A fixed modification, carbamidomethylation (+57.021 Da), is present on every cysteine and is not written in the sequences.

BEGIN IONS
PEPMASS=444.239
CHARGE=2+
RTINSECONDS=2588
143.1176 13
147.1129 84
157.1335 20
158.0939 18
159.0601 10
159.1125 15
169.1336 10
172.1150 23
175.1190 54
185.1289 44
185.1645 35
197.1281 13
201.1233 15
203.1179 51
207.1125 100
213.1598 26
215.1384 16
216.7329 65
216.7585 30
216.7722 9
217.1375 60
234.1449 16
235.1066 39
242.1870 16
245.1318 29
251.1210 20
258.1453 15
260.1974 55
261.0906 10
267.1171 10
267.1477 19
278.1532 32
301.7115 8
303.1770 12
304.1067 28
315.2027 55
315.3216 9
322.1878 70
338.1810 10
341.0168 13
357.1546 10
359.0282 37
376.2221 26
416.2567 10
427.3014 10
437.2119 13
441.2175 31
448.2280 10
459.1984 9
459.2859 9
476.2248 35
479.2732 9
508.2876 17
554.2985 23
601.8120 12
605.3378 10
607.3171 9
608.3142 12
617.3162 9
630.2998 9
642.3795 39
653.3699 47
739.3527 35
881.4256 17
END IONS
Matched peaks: y1 +K (147.1129) | y2 +M (278.1532) | y3 +Y (441.2175) | y4 +L (554.2985) | y5 +V (653.3699) | b2 +AY (235.1066) | a2 (207.1125) | internal YVL (376.2221)
Rank 1: AYVLYMK, probability 98%
Mods: none; Chemical formula: C43H66N8O10S; Calculated mass: 886.4623 Da; Matched intensity: 24%; Cleavages seen: 5 of 6; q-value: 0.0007; Protein: Ubiquitin carboxyl-terminal hydrolase 8 (USP8, Q0IIM6); Position in protein: 59-65; Measured neutral mass: 886.463 Da; Residues whose order the peaks leave open: A1-Y2

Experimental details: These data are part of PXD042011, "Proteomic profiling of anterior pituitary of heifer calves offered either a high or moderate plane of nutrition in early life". Sampled organism(s): Bos taurus. Conditions of this sample: material: anterior pituitary; treatment: high plane of nutrition; time: 21 weeks of age. Protein cleavage by trypsin. Acquired on Q Exactive HF with HCD.